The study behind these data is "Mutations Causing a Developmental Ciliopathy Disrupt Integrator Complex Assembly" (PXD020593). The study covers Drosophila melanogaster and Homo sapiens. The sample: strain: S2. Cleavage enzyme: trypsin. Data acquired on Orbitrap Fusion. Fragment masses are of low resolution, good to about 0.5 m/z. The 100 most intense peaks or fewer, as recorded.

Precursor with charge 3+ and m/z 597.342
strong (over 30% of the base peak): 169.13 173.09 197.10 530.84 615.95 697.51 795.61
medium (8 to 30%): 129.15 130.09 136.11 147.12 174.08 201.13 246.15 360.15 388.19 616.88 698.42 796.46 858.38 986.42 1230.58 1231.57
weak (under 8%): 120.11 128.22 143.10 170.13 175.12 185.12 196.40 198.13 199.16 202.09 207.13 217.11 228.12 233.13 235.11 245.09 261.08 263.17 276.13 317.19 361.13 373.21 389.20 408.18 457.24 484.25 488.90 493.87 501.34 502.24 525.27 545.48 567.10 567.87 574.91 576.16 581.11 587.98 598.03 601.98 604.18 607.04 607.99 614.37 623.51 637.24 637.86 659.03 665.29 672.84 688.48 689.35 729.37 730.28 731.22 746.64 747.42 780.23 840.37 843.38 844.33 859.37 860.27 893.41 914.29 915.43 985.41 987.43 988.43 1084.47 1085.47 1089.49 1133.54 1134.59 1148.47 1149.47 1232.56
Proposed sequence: SLPVYPFKEDLIAAVK
Confidence: high
Other contenders: none close
Intensity explained: 56%
Bond coverage: 13 of 15
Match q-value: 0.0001
Ion assignments: 173.09 a2, 697.51 y12++, 615.95 y11++, 530.84 y14+++, 795.61 y14++, 129.15 y1-H2O, 201.13 b2, 147.12 y1, 858.38 y8, 986.42 y9, 388.19 y4, 246.15 y2, 136.11 Imm-Y, 1230.58 y11, 987.43 y9 isotope, 493.87 y9++, 501.34 y5, 614.37 y6, 120.11 Imm-F, 729.37 y7, 317.19 y3, 859.37 y8 isotope, 1133.54 y10, 1134.59 y10 isotope, 389.20 y4 isotope